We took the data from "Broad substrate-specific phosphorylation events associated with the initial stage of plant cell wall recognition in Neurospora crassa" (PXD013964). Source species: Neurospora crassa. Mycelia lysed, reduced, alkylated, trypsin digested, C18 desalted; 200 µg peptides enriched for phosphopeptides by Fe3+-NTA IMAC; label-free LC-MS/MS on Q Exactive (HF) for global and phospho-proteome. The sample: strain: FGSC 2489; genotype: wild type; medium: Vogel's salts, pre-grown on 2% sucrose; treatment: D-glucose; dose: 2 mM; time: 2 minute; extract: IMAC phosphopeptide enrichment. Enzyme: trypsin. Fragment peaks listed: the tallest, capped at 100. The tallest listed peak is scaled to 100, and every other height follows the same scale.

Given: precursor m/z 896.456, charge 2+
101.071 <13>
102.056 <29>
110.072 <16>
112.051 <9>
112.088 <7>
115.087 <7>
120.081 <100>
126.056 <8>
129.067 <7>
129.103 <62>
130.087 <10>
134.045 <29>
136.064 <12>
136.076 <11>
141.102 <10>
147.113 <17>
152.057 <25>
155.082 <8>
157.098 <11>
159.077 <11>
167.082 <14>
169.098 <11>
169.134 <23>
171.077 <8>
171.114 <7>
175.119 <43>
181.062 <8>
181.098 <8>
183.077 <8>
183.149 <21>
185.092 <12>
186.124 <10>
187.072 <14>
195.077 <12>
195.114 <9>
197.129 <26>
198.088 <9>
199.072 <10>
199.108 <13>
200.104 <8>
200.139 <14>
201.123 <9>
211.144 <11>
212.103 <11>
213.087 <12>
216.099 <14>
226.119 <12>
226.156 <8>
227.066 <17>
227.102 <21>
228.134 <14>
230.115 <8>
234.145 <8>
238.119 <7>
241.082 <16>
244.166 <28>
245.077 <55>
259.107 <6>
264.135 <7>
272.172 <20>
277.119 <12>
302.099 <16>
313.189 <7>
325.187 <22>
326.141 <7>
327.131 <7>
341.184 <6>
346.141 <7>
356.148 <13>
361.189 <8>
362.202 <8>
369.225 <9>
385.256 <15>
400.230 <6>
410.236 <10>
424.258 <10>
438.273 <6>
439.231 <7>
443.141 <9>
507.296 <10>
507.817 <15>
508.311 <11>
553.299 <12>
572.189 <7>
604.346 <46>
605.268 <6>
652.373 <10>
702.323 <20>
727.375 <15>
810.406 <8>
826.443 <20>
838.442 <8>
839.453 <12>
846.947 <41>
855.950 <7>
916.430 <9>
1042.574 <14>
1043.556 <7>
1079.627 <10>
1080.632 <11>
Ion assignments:
m/z 147.113: y(1) +K
m/z 244.166: y(2) +P
m/z 605.268: y(5) +PPS[+79.9663]
m/z 702.323: y(6) +P
m/z 197.129: b(2) +VP
m/z 424.258: b(4) +IN
m/z 652.373: b(6) +LD
m/z 129.103: y(1)-H2O
m/z 130.087: y(1)-NH3
m/z 226.156: y(2)-H2O
m/z 313.189: y(3)-H3PO4
m/z 410.236: y(4)-H3PO4
m/z 507.296: y(5)-H3PO4
m/z 604.346: y(6)-H3PO4
m/z 1042.574: y(10)-H3PO4
m/z 169.134: a(2)
Peptide call: VPINLDPNNLPPPS[+79.9663]PK
Certainty: 99%
Modified residues: phosphorylation on S14
Monoisotopic mass: 1790.8968 Da
Intensity explained: 21%
Bond coverage: 7 of 15
From protein: Exocyst complex component SEC5 (sec5, Q7S9K7)
Precursor neutral mass: 1790.897 Da
Order taken from the database: V1-P2, I3-N4, L5-D6, P7-L10, P12-S14